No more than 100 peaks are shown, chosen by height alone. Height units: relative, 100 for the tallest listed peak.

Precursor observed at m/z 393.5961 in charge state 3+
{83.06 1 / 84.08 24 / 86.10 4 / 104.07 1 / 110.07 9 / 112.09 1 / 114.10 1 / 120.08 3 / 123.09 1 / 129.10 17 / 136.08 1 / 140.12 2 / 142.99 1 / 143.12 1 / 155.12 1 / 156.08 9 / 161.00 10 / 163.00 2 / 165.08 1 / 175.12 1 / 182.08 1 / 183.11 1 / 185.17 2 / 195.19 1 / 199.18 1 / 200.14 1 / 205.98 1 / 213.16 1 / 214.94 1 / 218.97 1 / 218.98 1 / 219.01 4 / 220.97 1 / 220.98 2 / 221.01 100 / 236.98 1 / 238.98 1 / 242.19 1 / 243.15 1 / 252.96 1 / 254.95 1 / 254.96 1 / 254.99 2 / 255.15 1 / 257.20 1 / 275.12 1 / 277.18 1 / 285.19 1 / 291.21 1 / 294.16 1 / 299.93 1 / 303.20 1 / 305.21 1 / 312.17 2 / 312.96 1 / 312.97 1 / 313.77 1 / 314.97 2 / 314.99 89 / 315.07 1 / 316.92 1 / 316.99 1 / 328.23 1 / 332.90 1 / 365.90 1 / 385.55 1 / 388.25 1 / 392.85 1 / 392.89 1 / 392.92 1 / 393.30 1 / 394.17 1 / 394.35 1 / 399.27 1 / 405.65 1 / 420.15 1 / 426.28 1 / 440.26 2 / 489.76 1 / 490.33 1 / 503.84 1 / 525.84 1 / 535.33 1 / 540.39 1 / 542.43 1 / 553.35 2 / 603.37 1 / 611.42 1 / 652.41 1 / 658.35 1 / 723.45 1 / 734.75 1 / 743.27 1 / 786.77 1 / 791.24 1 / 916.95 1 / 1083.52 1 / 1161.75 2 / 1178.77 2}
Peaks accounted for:
84.08 immonium K-NH3
86.10 immonium L/I
110.07 immonium H
156.08 y1
183.11 b2-NH3
200.14 b2
255.15 y2
277.18 y5++
294.16 y3-H2O
305.21 b6-NH3++
312.17 y3
328.23 b3
426.28 y8++
440.26 y4
490.33 y9++
503.84 b10-NH3++
525.84 y10++
553.35 y5
652.41 y6
723.45 y7
1178.77 p
Possible sequences:
  KAKKAVLKGVH - 90%
Intensity explained: 18%
Bond coverage: 10 of 10
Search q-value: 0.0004
Protein match: Large ribosomal subunit protein uL23 (RPL23A, P62750)
Protein positions: 23-33
Taxon: Homo sapiens
Stretches of unproven order: none

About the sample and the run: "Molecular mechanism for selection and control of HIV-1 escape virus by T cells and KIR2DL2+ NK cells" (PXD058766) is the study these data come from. Organisms in this study: Homo sapiens and Human immunodeficiency virus 1. Sample details: strain: CD4.221-C*12:02; material: B lymphoblastoid cells; treatment: HIV-1 NL4-3 PolV472A infection; genotype: virus Pol V472A mutant; time: 3 days post infection; extract: HLA class I peptides (W6/32 immunoprecipitation); fraction: even fraction pool. The peptides went into the measurement without being digested by a protease. What were the spectra measured on? Q Exactive HF.